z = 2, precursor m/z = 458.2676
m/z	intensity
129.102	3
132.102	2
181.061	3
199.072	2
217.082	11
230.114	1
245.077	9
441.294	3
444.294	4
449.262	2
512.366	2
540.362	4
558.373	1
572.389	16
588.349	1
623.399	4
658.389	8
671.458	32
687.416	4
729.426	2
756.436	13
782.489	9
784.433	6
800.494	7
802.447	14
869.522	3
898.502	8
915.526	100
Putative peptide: DEVKRGVL
ID confidence: near certain
Formula: C39H70N12O13
Monoisotopic mass: 914.5185 Da
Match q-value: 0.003
Taxon: Homo sapiens
Measured neutral mass: 914.521 Da
Residues whose order the peaks leave open: R5-V7
Peak labels: 915.526 p; 671.458 y6; 572.389 y5; 756.436 a7; 217.082 a2; 245.077 b2; 782.489 y7-H2O; 800.494 y7; 784.433 b7; 444.294 y4; 441.294 internal VKRG; 449.262 p-H2O^2+; 132.102 y1

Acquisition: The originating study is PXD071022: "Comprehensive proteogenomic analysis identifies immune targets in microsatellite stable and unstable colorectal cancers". Organism: Homo sapiens. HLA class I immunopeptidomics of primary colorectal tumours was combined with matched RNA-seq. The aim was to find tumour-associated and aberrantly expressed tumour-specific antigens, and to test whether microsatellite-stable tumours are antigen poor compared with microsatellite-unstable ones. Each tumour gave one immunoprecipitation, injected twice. Experimental condition: material: primary tumor tissue (colon); clinical group: colorectal adenocarcinoma; extract: HLA class I peptides (W6/32 immunoprecipitation). Prep note: protease digestion skipped. Instrument of acquisition: Orbitrap Ascend.